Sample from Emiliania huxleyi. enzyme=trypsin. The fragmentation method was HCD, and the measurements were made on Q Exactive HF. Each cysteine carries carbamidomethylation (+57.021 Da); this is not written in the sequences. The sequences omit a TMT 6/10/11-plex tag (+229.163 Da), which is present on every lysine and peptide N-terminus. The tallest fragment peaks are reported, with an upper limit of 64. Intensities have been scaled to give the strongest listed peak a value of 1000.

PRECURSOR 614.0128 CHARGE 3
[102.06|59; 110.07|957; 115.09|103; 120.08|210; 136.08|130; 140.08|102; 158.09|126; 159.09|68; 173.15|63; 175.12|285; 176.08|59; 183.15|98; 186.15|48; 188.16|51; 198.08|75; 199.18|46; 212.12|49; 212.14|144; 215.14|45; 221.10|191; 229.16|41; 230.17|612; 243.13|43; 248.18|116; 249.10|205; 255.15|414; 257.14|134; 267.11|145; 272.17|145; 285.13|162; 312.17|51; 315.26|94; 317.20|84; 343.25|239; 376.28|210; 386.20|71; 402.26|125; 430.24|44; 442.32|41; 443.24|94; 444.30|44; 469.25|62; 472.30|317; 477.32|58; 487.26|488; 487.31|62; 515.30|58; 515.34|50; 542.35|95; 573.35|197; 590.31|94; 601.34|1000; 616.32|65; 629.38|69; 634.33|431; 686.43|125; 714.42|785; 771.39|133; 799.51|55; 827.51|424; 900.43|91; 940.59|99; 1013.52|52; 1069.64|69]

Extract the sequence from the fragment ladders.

A precursor at m/z 614.0128 with charge 3+ means a neutral mass of 1839.017 Da.

y ions read from the C-terminal end; the starting point is water plus a proton (19.018):
y1 175.12: +156.10 = R
y2 272.17: +97.05 = P
y4 430.24: +158.07 = a mass that would fit A + S, or G + T
y5 487.26: +57.02 = G
y6 634.33: +147.07 = F
y7 771.39: +137.06 = H
y8 900.43: +129.04 = E
y9 1013.52: +113.09 = L/I
From: last y ion; to: whole peptide (MH+); difference: 826.50 = residues left unassigned

Beginning at a proton (1.007), read the b ions from the N-terminus:
b1 343.25: +342.24 = L/I with the terminal +229.16
b2 472.30: +129.05 = E
b3 601.34: +129.04 = E
b4 714.42: +113.08 = L/I
b5 827.51: +113.09 = L/I
b6 940.59: +113.08 = L/I
b7 1069.64: +129.05 = E

These steps get as far as LEELLLEHFG(158.07 Da)PR, leaving the gaps open. Each L may be isoleucine.

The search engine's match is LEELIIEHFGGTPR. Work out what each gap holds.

GT accounts for the 158.07 gap (calc. 158.069).
Total: 1839.009 Da calculated, 1839.017 Da from the precursor.

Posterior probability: 0.99
Annotation:
m/z 102.06: immonium E
m/z 110.07: immonium H
m/z 120.08: immonium F
m/z 158.09: y_1-NH3
m/z 175.12: y_1
m/z 215.14: internal EL-CO
m/z 230.17: tag ion
m/z 243.13: internal EL
m/z 249.10: internal EH-H2O
m/z 255.15: y_2-NH3
m/z 257.14: internal HF-CO
m/z 267.11: internal EH
m/z 272.17: y_2
m/z 285.13: internal HF
m/z 315.26: a_1
m/z 343.25: b_1
m/z 386.20: y_7^2
m/z 430.24: y_4
m/z 444.30: a_2
m/z 469.25: y_5-H2O
m/z 472.30: b_2
m/z 487.26: y_5
m/z 573.35: a_3
m/z 601.34: b_3
m/z 616.32: y_6-H2O
m/z 634.33: y_6
m/z 686.43: a_4
m/z 714.42: b_4
m/z 771.39: y_7
m/z 799.51: a_5
m/z 827.51: b_5
m/z 900.43: y_8
m/z 940.59: b_6
m/z 1013.52: y_9
m/z 1069.64: b_7